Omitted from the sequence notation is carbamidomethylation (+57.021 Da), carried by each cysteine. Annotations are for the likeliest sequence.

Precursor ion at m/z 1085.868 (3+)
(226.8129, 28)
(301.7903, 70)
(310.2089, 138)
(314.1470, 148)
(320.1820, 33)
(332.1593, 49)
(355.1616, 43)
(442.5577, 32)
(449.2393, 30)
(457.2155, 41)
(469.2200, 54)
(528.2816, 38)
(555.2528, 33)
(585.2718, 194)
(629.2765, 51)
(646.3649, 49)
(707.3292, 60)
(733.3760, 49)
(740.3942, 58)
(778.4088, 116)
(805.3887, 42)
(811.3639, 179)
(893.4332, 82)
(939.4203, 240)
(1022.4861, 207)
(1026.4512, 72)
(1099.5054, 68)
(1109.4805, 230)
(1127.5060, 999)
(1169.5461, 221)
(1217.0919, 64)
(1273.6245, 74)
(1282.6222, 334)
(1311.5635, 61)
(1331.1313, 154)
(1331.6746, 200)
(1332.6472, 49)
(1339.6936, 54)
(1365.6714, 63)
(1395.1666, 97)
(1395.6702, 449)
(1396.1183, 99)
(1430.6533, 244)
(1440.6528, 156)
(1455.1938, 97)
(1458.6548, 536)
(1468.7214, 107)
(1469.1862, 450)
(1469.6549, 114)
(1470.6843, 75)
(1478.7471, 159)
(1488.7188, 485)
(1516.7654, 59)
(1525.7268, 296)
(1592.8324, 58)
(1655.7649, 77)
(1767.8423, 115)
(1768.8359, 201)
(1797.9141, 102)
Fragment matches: 320.18 [y3 +LTS] | 1488.72 [y13] | 1797.91 [y16 +PVL] | 457.22 [b4] | 585.27 [b5 +Q] | 811.36 [b7 +PE] | 939.42 [b8 +Q] | 1026.45 [b9 +S] | 1127.51 [b10 +T] | 1311.56 [b12 +PS] | 1458.65 [b13 +F] | 1767.84 [b16 +PVL] | 1395.17 [b25++] | 1468.72 [b26++ +F] | 449.24 [y4-H2O] | 1109.48 [b10-H2O] | 555.25 [b10-H2O++] | 1440.65 [b13-H2O] | 1516.77 [b27-NH3++] | 1099.51 [a10] | 1430.65 [a13] | 310.21 [PVL internal] | 314.15 [PSF-H2O internal] | 332.16 [PSF internal] | 355.16 [QPE internal] | 469.22 [PFSH internal] | 528.28 [PSFPV internal] | 1768.84 [b16 isotope]
Proposed peptide: NADRQPEQSTPSFPVLPFSHPVLDEFLTS
Estimated probability: 90%
Elemental formula: C147H219N37O47; Share of listed intensity explained: 55%; Bonds covered: 11 of 28; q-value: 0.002; Protein match: DEAD/DEAH box helicase (SMACR_01134, A0A8S8ZM46); Organism: Sordaria macrospora; Neutral mass: 3254.582 Da

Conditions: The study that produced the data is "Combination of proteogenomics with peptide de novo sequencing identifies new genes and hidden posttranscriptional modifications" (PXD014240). Source species: Sordaria macrospora. Sample conditions: strain: R19027 (wild type); genotype: wild type; genome: PRJNA391581; material: mycelium; time: 7 days; medium: BMM liquid medium; method: trypsin digestion, pH 8. Proteins were cut into peptides with trypsin.